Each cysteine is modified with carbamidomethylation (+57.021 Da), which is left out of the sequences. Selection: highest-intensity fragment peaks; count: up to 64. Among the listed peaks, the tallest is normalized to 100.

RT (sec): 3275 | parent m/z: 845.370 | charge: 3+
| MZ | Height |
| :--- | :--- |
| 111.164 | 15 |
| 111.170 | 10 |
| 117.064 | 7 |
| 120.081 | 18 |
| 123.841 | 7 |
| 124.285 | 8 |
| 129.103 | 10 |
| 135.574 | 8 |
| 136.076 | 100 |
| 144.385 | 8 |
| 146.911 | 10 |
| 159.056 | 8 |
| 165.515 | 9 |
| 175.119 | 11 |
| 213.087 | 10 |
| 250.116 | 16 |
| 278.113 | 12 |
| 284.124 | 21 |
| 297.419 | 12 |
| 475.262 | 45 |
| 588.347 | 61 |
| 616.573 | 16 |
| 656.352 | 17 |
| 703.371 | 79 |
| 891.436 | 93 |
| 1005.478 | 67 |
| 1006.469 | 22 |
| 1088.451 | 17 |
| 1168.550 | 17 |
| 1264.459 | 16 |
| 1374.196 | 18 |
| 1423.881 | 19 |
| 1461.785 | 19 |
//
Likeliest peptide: DPAAMHTGSYGYNYNGMDLSVNR at M+1
Match probability: 90%
Backbone bonds with an ion: 10 of 22 | Order not fixed by the main ion series: D1-P2, A4-G11, Y12-N13, G16-M17, S20-N22
Fragment annotation: [(175.119, "y_1"), (475.262, "y_4"), (588.347, "y_5"), (703.371, "y_6"), (891.436, "y_8"), (1005.478, "y_9"), (1168.550, "y_10"), (213.087, "b_2"), (284.124, "b_3"), (1088.451, "b_11"), (278.113, "internal YN"), (136.076, "Y immonium")]

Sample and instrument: Sample origin: Homo sapiens. For digestion, trypsin was used. Tandem mass spectra were obtained by HCD.